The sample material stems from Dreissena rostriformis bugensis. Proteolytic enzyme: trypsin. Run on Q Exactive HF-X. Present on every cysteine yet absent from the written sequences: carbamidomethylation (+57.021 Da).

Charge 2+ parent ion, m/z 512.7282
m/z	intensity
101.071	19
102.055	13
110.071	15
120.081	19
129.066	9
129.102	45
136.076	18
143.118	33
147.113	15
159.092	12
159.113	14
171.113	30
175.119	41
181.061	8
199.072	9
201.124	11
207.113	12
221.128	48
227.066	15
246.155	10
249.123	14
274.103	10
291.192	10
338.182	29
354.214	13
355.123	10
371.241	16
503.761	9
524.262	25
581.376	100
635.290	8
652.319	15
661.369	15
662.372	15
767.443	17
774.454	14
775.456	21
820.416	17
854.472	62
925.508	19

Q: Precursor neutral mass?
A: 1023.442 Da [(m/z − 1.00728) × 2].

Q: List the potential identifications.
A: {"EDQQWYR": "confident"}

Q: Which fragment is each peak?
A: [(175.119, "y1"), (338.182, "y2"), (524.262, "y3"), (652.319, "y4"), (635.290, "y4-NH3"), (227.066, "b2-H2O"), (355.123, "b3-H2O"), (102.055, "a1"), (101.071, "Imm-Q"), (136.076, "Imm-Y"), (159.092, "Imm-W")]

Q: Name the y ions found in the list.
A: y1, y2, y3 and y4.